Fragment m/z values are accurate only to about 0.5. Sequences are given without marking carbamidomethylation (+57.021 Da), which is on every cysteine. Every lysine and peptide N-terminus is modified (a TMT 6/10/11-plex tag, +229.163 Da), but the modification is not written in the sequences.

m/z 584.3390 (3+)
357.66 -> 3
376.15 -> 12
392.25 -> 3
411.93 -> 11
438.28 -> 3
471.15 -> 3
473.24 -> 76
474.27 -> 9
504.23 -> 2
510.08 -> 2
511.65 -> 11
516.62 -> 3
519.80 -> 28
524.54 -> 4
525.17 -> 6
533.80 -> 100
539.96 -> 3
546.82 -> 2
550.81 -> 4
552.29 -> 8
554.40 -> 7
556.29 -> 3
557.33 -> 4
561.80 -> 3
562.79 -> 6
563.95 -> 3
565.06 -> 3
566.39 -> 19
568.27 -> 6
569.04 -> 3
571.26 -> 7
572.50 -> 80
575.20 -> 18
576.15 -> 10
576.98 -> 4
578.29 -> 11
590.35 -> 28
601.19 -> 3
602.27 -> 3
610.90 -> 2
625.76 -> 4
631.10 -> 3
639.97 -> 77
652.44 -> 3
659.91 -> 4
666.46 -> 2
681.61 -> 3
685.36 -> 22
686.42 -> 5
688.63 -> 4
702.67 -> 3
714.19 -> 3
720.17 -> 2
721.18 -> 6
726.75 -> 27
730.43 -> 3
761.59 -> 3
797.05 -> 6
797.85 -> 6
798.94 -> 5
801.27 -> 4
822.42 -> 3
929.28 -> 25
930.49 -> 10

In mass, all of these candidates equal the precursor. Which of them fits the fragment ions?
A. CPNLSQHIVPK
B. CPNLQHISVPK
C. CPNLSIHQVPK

A (CPNLSQHIVPK). For the b and y ions, the match counts are 17 for A, 13 for B and 12 for C.

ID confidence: 99%
Fragment ions: y1 (376.15), y2 (473.24), y3 (572.50), y4 (685.36), y5 (822.42), y5++ (411.93), y7++ (519.80), b3 (601.19), b4 (714.19), b5 (801.27), b6 (929.28), b7++ (533.80), b8++ (590.35), b9++ (639.97), parent-H2O+++ (578.29), y2 iso1 (474.27), y4 iso1 (686.42)